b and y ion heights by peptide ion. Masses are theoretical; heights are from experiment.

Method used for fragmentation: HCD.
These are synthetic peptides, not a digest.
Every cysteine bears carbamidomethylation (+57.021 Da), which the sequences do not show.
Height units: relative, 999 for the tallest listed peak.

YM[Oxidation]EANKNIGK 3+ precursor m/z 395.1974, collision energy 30
<pre>
147.113; 464 (y1)
204.134; 999 (y2)
311.106; 138 (b2)
317.218; 169 (y3)
431.261; 422 (y4)
440.149; 123 (b3)
510.761; 531 (y9++)
559.356; 91 (y5)
673.399; 176 (y6)
744.436; 312 (y7)
</pre>

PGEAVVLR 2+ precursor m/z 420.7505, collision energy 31
<pre>
155.081; 410 (b2)
175.119; 298 (y1)
284.124; 192 (b3)
288.203; 80 (y2)
355.161; 128 (b4)
387.271; 114 (y3)
486.340; 143 (y4)
557.377; 331 (y5)
686.420; 319 (y6)
743.441; 999 (y7)
</pre>

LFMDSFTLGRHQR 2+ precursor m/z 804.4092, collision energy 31
<pre>
175.119; 261 (y1)
261.160; 144 (b2)
303.178; 58 (y2)
383.725; 28 (y6++)
440.236; 128 (y3)
507.227; 22 (b4)
507.783; 25 (y8++)
551.299; 999 (y9++)
608.813; 40 (y10++)
653.359; 26 (y5)
674.333; 44 (y11++)
717.353; 39 (b12++)
747.867; 44 (y12++)
867.491; 18 (y7)
1168.582; 43 (b10)
1305.641; 35 (b11)
1433.699; 78 (b12)
</pre>